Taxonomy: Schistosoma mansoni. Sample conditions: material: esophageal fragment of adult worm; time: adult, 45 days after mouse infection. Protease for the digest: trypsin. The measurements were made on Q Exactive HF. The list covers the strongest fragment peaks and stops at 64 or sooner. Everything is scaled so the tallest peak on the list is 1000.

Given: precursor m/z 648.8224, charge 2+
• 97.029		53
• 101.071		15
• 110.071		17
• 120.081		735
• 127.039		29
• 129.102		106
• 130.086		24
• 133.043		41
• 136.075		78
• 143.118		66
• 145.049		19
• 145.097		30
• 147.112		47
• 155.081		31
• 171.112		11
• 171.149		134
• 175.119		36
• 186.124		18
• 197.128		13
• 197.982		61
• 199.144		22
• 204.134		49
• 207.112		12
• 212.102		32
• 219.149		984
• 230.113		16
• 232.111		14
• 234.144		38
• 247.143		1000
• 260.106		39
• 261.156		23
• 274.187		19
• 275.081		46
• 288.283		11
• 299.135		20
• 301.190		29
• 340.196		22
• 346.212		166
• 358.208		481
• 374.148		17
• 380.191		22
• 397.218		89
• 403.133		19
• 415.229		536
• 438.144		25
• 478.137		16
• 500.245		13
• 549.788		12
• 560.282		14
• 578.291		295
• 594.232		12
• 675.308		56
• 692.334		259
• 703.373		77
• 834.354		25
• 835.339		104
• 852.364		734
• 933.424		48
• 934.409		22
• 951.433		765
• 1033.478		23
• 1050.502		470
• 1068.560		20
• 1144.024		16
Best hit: VFVVC(+57.02)NYGPGGK, high, 99%
Calculated mass: 1295.6332 Da
Mass error: -2.3 ppm
Explained intensity: 89%
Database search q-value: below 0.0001
Protein: DIF_9 (Q1WMM8)
Location: 163-174
Taxon: Schistosoma mansoni
Neutral mass: 1295.630 Da
Stretches of unproven order: V1-F2
Peak labels: 120.081 [F immonium], 129.102 [y1-H2O], 130.086 [y1-NH3], 133.043 [C(cam) immonium], 136.075 [Y immonium], 147.112 [y1], 155.081 [int. GP], 171.149 [int. VV-CO], 186.124 [y2-H2O], 199.144 [int. VV], 204.134 [y2], 212.102 [int. GPG], 219.149 [a2], 232.111 [int. VC(+57.02)-CO], 247.143 [b2], 260.106 [int. VC(+57.02)], 261.156 [y3], 275.081 [int. C(+57.02)N], 340.196 [y4-H2O], 346.212 [b3], 358.208 [y4], 374.148 [int. VC(+57.02)N], 415.229 [y5], 438.144 [int. C(+57.02)NY], 578.291 [y6], 675.308 [y7-NH3], 692.334 [y7], 835.339 [y8-NH3], 852.364 [y8], 934.409 [y9-NH3], 951.433 [y9], 1033.478 [y10-NH3], 1050.502 [y10]